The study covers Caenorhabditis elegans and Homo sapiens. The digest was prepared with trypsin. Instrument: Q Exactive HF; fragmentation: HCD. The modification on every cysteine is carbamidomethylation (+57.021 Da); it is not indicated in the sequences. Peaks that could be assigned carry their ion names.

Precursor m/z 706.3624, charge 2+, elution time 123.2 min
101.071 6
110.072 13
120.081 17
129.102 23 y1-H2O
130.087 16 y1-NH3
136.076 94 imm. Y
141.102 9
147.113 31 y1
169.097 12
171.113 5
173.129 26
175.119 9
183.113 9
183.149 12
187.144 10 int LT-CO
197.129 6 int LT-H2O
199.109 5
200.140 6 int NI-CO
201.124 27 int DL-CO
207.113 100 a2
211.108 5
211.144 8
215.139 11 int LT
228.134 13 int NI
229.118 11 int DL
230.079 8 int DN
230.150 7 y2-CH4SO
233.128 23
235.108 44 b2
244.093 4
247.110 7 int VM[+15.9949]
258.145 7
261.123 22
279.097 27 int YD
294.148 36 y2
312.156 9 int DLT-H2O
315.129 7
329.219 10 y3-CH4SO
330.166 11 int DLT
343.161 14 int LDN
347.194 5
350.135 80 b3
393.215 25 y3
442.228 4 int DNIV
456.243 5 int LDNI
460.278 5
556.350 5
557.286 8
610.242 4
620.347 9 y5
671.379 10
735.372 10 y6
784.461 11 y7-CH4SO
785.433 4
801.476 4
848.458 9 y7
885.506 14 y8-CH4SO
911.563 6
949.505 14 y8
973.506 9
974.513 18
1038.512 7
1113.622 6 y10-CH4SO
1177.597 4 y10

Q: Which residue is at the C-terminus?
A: K = lysine.

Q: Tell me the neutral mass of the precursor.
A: By the relation M = (m/z − 1.00728) × 2, M is 1410.710 Da.

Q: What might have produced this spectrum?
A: AYDLTLDNIVM[+15.9949]K (confidence 99%)

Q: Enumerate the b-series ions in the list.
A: b2 and b3.

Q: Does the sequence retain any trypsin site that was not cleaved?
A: Missed sites: 0.

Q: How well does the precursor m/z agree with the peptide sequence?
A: A theoretical m/z of 706.3605 puts the error at +2.7 ppm.